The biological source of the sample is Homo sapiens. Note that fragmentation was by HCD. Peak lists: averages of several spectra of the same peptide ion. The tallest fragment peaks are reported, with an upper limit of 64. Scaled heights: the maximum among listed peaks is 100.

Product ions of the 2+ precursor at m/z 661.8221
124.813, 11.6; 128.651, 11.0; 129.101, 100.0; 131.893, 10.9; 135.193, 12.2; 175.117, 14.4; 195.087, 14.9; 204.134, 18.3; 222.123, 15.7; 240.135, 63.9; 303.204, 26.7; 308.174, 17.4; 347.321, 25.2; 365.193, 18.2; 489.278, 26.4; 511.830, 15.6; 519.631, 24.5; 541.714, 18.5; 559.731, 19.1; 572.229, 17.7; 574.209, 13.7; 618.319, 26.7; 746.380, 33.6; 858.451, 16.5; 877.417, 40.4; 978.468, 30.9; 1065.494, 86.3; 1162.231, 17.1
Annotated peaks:
y1	175.12
y4	489.28
y5	618.32
y6	746.38
y7	877.42
y8	978.47
y9	1065.49
b2-H2O	240.14
Ranked matches:
* EKSTMQELNSR	very high, 99%
Monoisotopic mass: 1321.6296 Da
Bonds covered: 7 of 10
Source protein: Keratin, type I cytoskeletal 9 (KRT9, P35527)